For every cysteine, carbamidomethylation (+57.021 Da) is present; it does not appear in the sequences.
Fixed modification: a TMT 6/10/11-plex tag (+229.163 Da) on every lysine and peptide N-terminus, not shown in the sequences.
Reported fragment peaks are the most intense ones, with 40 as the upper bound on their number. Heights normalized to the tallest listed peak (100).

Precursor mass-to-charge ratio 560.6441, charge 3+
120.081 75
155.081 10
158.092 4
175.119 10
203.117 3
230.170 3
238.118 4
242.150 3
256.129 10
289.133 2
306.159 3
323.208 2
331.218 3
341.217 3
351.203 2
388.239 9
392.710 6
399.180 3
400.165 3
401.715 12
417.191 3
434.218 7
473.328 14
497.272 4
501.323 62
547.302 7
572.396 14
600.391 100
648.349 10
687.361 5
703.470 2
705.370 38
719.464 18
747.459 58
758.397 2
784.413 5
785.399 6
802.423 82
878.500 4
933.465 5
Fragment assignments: 600.391 b4, 802.423 y7, 120.081 F immonium, 501.323 b3, 747.459 b5, 705.370 y6, 719.464 a5, 572.396 a4, 473.328 a3, 401.715 y7++, 256.129 int PGT, 648.349 y5, 175.119 y1, 155.081 int PG, 388.239 b2, 547.302 y4, 434.218 y3, 785.399 y7-NH3, 392.710 y7-H2O++, 687.361 y6-H2O, 784.413 y7-H2O, 933.465 y8, 878.500 b6, 158.092 y1-NH3, 238.118 int PGT-H2O, 497.272 int PGTIQ, 331.218 b1, 230.170 intact tag, 417.191 y3-NH3, 306.159 y2, 242.150 int IQ, 289.133 y2-NH3
Peptide call: TGLVFMPGTIQMR - 99%
Mods: only the fixed ones; Formula: C72[13C]4H127N18[15N]O19S2; Cleavages seen: 12 of 12; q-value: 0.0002; Source protein: Acyl-coenzyme A synthetase ACSM2, mitochondrial (Acsm2, Q8K0L3); Location: 129-141; Taxon: Mus musculus; Observed mass: 1678.910 Da; Order taken from the database: none

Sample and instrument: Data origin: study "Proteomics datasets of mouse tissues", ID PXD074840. Sampled organism(s): Mus musculus. Sample conditions: strain: C57BL/6N; sex: male and female mixed in TMT set. Protein digestion was performed with trypsin. Instrument = Orbitrap Exploris 240; fragmentation = HCD.